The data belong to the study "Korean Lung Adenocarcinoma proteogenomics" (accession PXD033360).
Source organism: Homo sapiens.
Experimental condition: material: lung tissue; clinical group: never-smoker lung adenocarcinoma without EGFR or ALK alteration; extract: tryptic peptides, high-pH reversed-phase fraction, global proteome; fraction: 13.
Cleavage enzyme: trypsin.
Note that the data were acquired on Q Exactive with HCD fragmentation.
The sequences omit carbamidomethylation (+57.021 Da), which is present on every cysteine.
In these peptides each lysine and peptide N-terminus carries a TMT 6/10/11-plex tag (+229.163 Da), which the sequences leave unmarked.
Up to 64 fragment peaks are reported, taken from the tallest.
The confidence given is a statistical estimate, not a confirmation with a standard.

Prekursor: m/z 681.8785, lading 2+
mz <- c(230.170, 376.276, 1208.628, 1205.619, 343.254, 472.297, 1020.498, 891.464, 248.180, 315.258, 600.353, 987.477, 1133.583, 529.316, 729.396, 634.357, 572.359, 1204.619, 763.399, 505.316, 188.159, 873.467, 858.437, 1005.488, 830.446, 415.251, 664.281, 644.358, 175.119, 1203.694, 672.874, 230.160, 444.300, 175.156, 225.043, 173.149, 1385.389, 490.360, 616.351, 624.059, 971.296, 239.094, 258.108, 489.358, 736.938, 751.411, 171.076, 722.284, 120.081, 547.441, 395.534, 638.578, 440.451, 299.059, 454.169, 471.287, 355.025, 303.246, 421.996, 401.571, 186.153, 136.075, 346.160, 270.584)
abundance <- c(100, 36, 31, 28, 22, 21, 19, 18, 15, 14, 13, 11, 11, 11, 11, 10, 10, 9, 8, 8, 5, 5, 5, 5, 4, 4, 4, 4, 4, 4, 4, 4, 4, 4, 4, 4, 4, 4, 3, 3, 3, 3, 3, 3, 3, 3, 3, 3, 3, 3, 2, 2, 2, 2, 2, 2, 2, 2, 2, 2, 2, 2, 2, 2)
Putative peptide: LEGAEEEK [almost certain]
Mods: only the fixed ones | Chemical formula: C53[13C]8H101N11[15N]2O21 | Monoisotopic mass: 1361.7444 Da | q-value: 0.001 | From protein: SWI/SNF complex subunit SMARCC1 (SMARCC1, Q92922) | Residues: 773-780 | Protein's organism: Homo sapiens
Interpreted peaks: 230.170 (tag ion) | 258.108 (int. EGA) | 315.258 (a_1) | 343.254 (b_1) | 376.276 (y_1) | 444.300 (a_2) | 472.297 (b_2) | 505.316 (y_2) | 529.316 (b_3) | 572.359 (a_4) | 600.353 (b_4) | 616.351 (y_3-18) | 634.357 (y_3) | 672.874 (precursor-18(2+)) | 729.396 (b_5) | 763.399 (y_4) | 830.446 (a_6) | 858.437 (b_6) | 891.464 (y_6) | 987.477 (b_7) | 1020.498 (y_7)